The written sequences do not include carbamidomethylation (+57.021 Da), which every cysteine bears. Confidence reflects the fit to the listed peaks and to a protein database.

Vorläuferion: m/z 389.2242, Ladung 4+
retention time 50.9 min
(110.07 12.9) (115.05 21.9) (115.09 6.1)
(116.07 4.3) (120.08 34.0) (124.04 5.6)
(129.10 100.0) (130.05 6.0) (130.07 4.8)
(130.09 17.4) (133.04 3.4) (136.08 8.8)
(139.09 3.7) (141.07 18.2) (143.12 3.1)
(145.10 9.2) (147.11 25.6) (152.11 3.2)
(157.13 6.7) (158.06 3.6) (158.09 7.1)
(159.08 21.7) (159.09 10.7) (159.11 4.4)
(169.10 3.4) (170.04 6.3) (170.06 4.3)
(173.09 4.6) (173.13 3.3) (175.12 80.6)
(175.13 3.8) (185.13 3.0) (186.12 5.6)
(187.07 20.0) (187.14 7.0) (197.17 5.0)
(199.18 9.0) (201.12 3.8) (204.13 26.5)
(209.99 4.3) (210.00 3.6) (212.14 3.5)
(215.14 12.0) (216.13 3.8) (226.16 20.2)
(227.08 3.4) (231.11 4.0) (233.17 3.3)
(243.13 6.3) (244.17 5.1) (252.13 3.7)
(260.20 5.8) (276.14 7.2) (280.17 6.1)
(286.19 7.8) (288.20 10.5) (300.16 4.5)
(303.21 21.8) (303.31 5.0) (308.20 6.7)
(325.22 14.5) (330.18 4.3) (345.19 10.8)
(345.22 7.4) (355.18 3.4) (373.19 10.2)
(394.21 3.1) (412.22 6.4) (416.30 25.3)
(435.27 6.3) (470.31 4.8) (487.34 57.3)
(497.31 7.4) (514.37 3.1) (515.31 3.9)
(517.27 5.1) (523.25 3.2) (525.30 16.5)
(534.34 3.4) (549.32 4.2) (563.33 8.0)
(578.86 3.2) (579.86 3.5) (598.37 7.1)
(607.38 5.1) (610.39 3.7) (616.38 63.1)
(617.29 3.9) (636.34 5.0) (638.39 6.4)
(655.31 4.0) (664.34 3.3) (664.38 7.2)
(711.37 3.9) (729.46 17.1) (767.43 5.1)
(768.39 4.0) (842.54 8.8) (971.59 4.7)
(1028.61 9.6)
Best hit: GGGEPKGELLEAIKR
Estimated probability: 99%
Mods: none | Elemental formula: C67H116N20O22 | Calculated monoisotopic mass: 1552.8573 Da | Cleavages seen: 11 of 14 | Protein: Superoxide dismutase [Mn], mitochondrial (Sod2, P09671) | Residues: 109-123 | Order taken from the database: G3-P5
Fragment ions:
  115.05 b2+
  158.09 y1-NH3+
  175.12 y1+
  244.17 y4++
  286.19 y2-NH3+
  300.16 GEL internal
  303.21 y2+
  412.22 GEPK internal
  416.30 y3+
  470.31 y4-NH3+
  487.34 y4+
  525.30 PKGEL internal
  578.86 y10++
  598.37 y5-H2O+
  616.38 y5+
  638.39 PKGELL internal
  729.46 y6+
  842.54 y7+
  971.59 y8+
  1028.61 y9+

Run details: Species sampled: Mus musculus. Sample details: strain: C57BL/6J; material: isolated lung alveolar type 2 cells; genotype: wild type (WT/CreERT). Proteins were subjected to digestion with trypsin. MS/MS on Q Exactive HF, fragmentation by HCD.